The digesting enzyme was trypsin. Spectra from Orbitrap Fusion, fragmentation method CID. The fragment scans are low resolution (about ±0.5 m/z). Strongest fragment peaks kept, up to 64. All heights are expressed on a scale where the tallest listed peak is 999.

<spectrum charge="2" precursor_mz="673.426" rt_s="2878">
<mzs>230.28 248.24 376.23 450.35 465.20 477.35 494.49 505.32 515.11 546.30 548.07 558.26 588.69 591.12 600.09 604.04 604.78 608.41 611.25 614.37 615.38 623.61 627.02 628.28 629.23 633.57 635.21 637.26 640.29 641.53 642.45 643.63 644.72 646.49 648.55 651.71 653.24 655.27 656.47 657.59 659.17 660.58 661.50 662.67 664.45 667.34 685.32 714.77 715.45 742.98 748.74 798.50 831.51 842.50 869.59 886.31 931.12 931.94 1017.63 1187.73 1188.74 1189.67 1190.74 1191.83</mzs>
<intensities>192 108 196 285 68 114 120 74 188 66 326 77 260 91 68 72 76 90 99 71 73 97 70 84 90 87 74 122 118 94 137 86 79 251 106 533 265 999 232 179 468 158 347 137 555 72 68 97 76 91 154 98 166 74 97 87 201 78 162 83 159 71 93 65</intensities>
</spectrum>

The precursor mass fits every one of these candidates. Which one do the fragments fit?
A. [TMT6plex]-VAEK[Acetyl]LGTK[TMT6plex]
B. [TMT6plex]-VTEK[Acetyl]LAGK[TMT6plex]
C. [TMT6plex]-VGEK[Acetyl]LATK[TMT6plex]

(C)
b and y ions matched to peaks: 4 for A, 3 for B and 10 for C.

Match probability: 99%
Fragment annotation: {"y1": 376.23, "y2": 477.35, "y3": 548.07, "y4": 661.50, "y5": 831.51, "y7": 1017.63, "b3": 515.11, "b4": 685.32, "b5": 798.50, "b6": 869.59, "b4-H2O": 667.34, "precursor-H2O++": 664.45, "y4 isotope": 662.67}